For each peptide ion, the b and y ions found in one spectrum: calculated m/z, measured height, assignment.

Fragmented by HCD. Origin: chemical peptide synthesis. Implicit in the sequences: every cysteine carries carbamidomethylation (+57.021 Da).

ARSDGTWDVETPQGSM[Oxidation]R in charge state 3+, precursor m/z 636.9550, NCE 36
[
mz 889.380 intens 100 b8
mz 691.319 intens 40 y6
mz 346.163 intens 24 y6^2
mz 588.274 intens 21 b6
mz 1117.491 intens 16 b10
mz 430.204 intens 14 b4
mz 466.208 intens 14 y4
mz 792.367 intens 13 y7
mz 988.448 intens 13 b9
mz 594.266 intens 12 y5
mz 921.409 intens 9 y8
mz 774.353 intens 8 b7
mz 445.194 intens 6 b8^2
mz 175.119 intens 6 y1
mz 387.680 intens 3 b7^2
mz 1218.539 intens 3 b11
mz 487.226 intens 3 b5
mz 396.687 intens 2 y7^2
mz 409.186 intens 1 y3
mz 494.728 intens 1 b9^2
mz 1020.478 intens 1 y9
]

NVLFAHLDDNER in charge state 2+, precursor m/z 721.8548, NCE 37
[
mz 214.119 intens 100 b2
mz 418.204 intens 54 y3
mz 761.342 intens 54 y6
mz 969.438 intens 45 y8
mz 327.203 intens 44 b3
mz 898.401 intens 43 y7
mz 533.231 intens 43 y4
mz 1116.507 intens 42 y9
mz 175.119 intens 40 y1
mz 648.258 intens 33 y5
mz 449.704 intens 30 y7^2
mz 1229.591 intens 23 y10
mz 558.757 intens 10 y9^2
mz 615.299 intens 9 y10^2
mz 485.223 intens 8 y8^2
mz 474.271 intens 5 b4
mz 304.162 intens 5 y2
mz 545.308 intens 4 b5
mz 682.367 intens 3 b6
]

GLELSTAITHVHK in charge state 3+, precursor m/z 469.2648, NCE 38
[
mz 171.113 intens 100 b2
mz 284.172 intens 76 y2
mz 621.347 intens 73 y5
mz 734.431 intens 42 y6
mz 805.468 intens 41 y7
mz 147.113 intens 33 y1
mz 520.299 intens 30 y4
mz 993.548 intens 28 y9
mz 383.240 intens 27 y3
mz 497.277 intens 26 y9^2
mz 300.155 intens 25 b3
mz 906.516 intens 22 y8
mz 403.238 intens 17 y7^2
mz 453.761 intens 16 y8^2
mz 367.719 intens 13 y6^2
mz 311.177 intens 12 y5^2
mz 553.819 intens 7 y10^2
]

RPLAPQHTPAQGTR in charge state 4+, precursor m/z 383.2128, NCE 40
[
mz 175.119 intens 100 y1
mz 367.245 intens 99 b3
mz 333.188 intens 81 y3
mz 663.394 intens 62 b6
mz 254.161 intens 55 b2
mz 629.337 intens 44 y6
mz 438.282 intens 33 b4
mz 461.247 intens 27 y4
mz 451.254 intens 24 b8^2
mz 499.780 intens 15 b9^2
]

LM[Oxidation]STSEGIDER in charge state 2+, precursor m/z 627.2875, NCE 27
[
mz 993.448 intens 100 y9
mz 261.127 intens 61 b2
mz 304.162 intens 28 y2
mz 805.369 intens 25 y7
mz 589.294 intens 22 y5
mz 906.416 intens 17 y8
mz 570.745 intens 17 y10^2
mz 718.337 intens 11 y6
mz 419.188 intens 11 y3
mz 348.159 intens 9 b3
mz 175.119 intens 4 y1
mz 1140.484 intens 3 y10
mz 449.206 intens 3 b4
mz 532.273 intens 3 y4
mz 950.414 intens 2 b9
mz 665.281 intens 1 b6
mz 835.387 intens 1 b8
mz 536.238 intens 1 b5
mz 722.303 intens 1 b7
mz 497.228 intens 1 y9^2
mz 1079.456 intens 1 b10
mz 359.672 intens 1 y6^2
mz 453.712 intens 1 y8^2
]

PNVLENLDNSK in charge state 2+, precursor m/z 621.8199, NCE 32
[
mz 212.103 intens 100 b2
mz 311.171 intens 50 b3
mz 932.468 intens 31 y8
mz 819.384 intens 28 y7
mz 690.342 intens 19 y6
mz 348.188 intens 17 y3
mz 1031.537 intens 16 y9
mz 463.215 intens 15 y4
mz 1145.580 intens 12 y10
mz 576.299 intens 9 y5
mz 234.145 intens 7 y2
mz 424.255 intens 5 b4
mz 147.113 intens 5 y1
mz 553.298 intens 3 b5
mz 667.341 intens 2 b6
mz 895.452 intens 1 b8
mz 780.425 intens 1 b7
mz 1009.495 intens 1 b9
mz 466.738 intens 1 y8^2
mz 1096.527 intens 1 b10
mz 573.293 intens 1 y10^2
mz 516.272 intens 1 y9^2
]

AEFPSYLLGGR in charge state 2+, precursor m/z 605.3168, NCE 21
[
mz 505.277 intens 100 y9^2
mz 862.478 intens 71 y8
mz 431.743 intens 52 y8^2
mz 201.087 intens 34 b2
mz 348.155 intens 25 b3
mz 1009.547 intens 14 y9
mz 289.162 intens 7 y3
mz 765.425 intens 5 y7
mz 515.330 intens 5 y5
mz 402.246 intens 4 y4
mz 678.393 intens 3 y6
mz 921.472 intens 3 b8
mz 808.388 intens 2 b7
mz 695.304 intens 2 b6
mz 445.208 intens 1 b4
mz 232.140 intens 1 y2
mz 569.798 intens 1 y10^2
mz 532.240 intens 1 b5
mz 978.493 intens 1 b9
mz 175.119 intens 1 y1
mz 383.216 intens 1 y7^2
mz 1035.515 intens 1 b10
]

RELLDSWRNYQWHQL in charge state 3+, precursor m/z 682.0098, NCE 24
[
mz 892.934 intens 100 b13^2
mz 627.346 intens 46 b5
mz 709.342 intens 44 y10^2
mz 824.405 intens 42 b12^2
mz 260.160 intens 39 y2
mz 731.365 intens 27 b11^2
mz 132.102 intens 24 y1
mz 397.219 intens 20 y3
mz 667.336 intens 14 b10^2
mz 528.783 intens 9 b8^2
mz 944.460 intens 8 y14^2
]

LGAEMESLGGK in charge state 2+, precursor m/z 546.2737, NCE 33
[
mz 978.456 intens 100 y10
mz 171.113 intens 90 b2
mz 721.355 intens 81 y7
mz 261.156 intens 44 y3
mz 590.314 intens 44 y6
mz 850.398 intens 44 y8
mz 461.272 intens 40 y5
mz 921.435 intens 39 y9
mz 242.150 intens 32 b3
mz 374.240 intens 19 y4
mz 204.134 intens 12 y2
mz 371.193 intens 11 b4
mz 147.113 intens 10 y1
mz 361.181 intens 3 y7^2
mz 718.308 intens 3 b7
mz 489.732 intens 2 y10^2
mz 502.233 intens 1 b5
mz 425.702 intens 1 y8^2
mz 945.435 intens 1 b10
]

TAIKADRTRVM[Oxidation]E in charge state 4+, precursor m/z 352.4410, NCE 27
[
mz 561.290 intens 100 y9^2
mz 435.903 intens 38 y11^3
mz 497.243 intens 38 y8^2
mz 412.224 intens 15 y10^3
mz 420.568 intens 9 b11^3
mz 173.092 intens 7 b2
mz 617.832 intens 6 y10^2
mz 374.529 intens 6 y9^3
mz 404.211 intens 5 y6^2
mz 148.060 intens 4 y1
mz 371.556 intens 4 b10^3
mz 507.296 intens 2 b9^2
mz 461.724 intens 2 y7^2
]

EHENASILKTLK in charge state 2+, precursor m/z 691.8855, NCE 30
[
mz 267.109 intens 100 b2
mz 1116.662 intens 79 y10
mz 627.364 intens 52 y11^2
mz 987.620 intens 52 y9
mz 396.151 intens 40 b3
mz 361.245 intens 37 y3
mz 802.540 intens 30 y7
mz 147.113 intens 25 y1
mz 873.577 intens 24 y8
mz 602.424 intens 23 y5
mz 489.340 intens 21 y4
mz 260.197 intens 19 y2
mz 894.432 intens 15 b8
mz 581.231 intens 12 b5
mz 618.833 intens 12 b11^2
mz 715.508 intens 11 y6
mz 562.291 intens 9 b10^2
mz 510.194 intens 9 b4
mz 781.348 intens 8 b7
mz 1022.527 intens 6 b9
mz 668.263 intens 6 b6
mz 1236.658 intens 3 b11
mz 1123.574 intens 3 b10
]

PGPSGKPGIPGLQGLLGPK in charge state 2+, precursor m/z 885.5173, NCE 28
[
mz 524.283 intens 100 b6
mz 1246.752 intens 87 y13
mz 979.594 intens 48 y10
mz 791.441 intens 41 b9
mz 301.187 intens 21 y3
mz 808.480 intens 18 y17^2
mz 244.166 intens 10 y2
mz 414.271 intens 9 y4
mz 836.991 intens 9 y18^2
mz 396.188 intens 8 b5
mz 584.377 intens 6 y6
mz 1469.848 intens 6 b16
mz 339.166 intens 6 b4
mz 155.081 intens 6 b2
mz 1526.869 intens 4 b17
mz 1149.699 intens 4 y12
mz 712.435 intens 4 y7
mz 1431.868 intens 3 y15
mz 687.927 intens 3 y14^2
mz 621.336 intens 3 b7
mz 622.343 intens 3 b14^2
mz 678.885 intens 2 b15^2
mz 1186.658 intens 2 b13
mz 763.938 intens 2 b17^2
mz 1356.763 intens 2 b15
mz 1374.847 intens 2 y14
mz 147.113 intens 2 y1
mz 735.427 intens 2 b16^2
mz 527.355 intens 2 y5
mz 678.357 intens 2 b8
]